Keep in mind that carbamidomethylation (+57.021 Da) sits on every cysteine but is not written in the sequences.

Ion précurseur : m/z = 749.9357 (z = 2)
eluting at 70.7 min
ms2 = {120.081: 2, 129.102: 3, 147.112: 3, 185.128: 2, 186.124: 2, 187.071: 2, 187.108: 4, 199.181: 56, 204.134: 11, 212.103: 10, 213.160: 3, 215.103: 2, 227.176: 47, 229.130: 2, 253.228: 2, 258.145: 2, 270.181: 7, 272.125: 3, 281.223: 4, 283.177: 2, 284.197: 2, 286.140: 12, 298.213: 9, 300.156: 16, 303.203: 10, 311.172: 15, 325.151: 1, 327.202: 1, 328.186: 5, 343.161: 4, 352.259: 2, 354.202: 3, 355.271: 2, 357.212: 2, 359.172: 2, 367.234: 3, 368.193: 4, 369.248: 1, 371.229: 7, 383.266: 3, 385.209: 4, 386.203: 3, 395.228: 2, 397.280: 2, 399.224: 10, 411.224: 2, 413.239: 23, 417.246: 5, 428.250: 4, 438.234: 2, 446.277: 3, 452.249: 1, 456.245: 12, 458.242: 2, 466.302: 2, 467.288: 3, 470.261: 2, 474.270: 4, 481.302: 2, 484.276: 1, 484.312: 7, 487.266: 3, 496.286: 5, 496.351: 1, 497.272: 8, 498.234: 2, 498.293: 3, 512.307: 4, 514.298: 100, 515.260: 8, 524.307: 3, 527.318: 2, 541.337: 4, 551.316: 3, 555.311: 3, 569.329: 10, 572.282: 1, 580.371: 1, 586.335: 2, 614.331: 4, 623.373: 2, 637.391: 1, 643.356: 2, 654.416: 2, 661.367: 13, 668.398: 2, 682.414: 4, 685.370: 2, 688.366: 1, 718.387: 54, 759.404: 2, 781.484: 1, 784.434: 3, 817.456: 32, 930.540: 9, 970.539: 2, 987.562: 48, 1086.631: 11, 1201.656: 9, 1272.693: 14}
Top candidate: LLADVGLVGFPNVGK
Confidence: 0.99
Chemical formula: C70H115N17O19
Calculated monoisotopic mass: 1497.8555 Da
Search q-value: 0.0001
From protein: GTPase Obg (obgE, A0A857DEL4)
Location: 157-171
Taxon: Dehalobacter restrictus
What each peak is: y5 at 514.298; a2 at 199.181; y7 at 718.387; y10 at 987.562; b2 at 227.176; y8 at 817.456; b4 at 413.239; internal LAD at 300.156; internal PNV at 311.172; y13 at 1272.693; y6 at 661.367; internal ADV at 286.140; y11 at 1086.631; y2 at 204.134; internal PN at 212.103; internal LADV at 399.224; b6 at 569.329; y3 at 303.203; y12 at 1201.656; y9 at 930.540; b3 at 298.213; y5-NH3 at 497.272; internal VGL at 270.181; a5 at 484.312; y4 at 417.246; internal ADVG at 343.161; y2-NH3 at 187.108; internal DVGL at 385.209; internal PNVG at 368.193; a6 at 541.337; b7 at 682.414; b5 at 512.307; internal DVG at 272.125; internal LV at 213.160; y1-H2O at 129.102; b6-H2O at 551.316; y1 at 147.112; internal LA at 185.128; internal AD at 187.071; a7 at 654.416; Imm-F at 120.081; y2-H2O at 186.124; b4-H2O at 395.228; internal DV at 215.103; internal FPNV at 458.242; y10-NH3 at 970.539; internal FPN at 359.172; b8 at 781.484; internal GLVG at 327.202; internal VGLV at 369.248

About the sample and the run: Sample from Dehalobacter restrictus. Cleavage enzyme: trypsin. Spectra from Orbitrap Exploris 480, fragmentation method HCD.